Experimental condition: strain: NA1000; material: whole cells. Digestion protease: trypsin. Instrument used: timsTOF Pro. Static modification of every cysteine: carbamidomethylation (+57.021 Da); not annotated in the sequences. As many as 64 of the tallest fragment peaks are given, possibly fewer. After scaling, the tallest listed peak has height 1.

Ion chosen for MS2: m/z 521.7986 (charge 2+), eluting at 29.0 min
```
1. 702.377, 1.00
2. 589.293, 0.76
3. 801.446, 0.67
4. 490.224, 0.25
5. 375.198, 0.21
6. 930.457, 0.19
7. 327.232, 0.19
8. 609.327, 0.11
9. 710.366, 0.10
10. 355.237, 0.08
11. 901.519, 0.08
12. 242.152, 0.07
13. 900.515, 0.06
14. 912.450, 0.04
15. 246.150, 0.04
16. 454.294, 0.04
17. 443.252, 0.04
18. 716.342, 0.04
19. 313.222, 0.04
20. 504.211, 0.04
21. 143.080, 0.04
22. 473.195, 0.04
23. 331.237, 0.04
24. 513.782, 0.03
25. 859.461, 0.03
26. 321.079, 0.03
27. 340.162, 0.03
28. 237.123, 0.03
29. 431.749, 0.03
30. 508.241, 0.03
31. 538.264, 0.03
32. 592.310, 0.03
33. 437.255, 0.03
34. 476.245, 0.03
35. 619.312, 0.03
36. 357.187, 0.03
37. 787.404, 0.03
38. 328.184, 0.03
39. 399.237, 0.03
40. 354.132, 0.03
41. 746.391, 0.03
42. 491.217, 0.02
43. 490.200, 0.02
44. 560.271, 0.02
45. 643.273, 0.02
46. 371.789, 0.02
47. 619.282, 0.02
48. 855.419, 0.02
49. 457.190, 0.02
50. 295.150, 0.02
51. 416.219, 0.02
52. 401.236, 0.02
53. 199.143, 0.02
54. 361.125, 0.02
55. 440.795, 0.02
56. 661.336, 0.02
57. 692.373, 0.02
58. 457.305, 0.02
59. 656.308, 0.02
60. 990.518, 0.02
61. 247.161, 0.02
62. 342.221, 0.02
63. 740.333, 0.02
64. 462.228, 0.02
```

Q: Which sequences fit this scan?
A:
* AAVVLVDEAR, probability 99%

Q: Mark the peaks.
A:
143.08 b2
199.14 int. VV
242.15 b3
295.15 y5^2
328.18 int. LVD
357.19 y3-H2O
375.20 y3
473.20 y4-NH3
490.22 y4
589.29 y5
702.38 y6
801.45 y7
900.52 y8

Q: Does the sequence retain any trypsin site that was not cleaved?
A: Count: 0.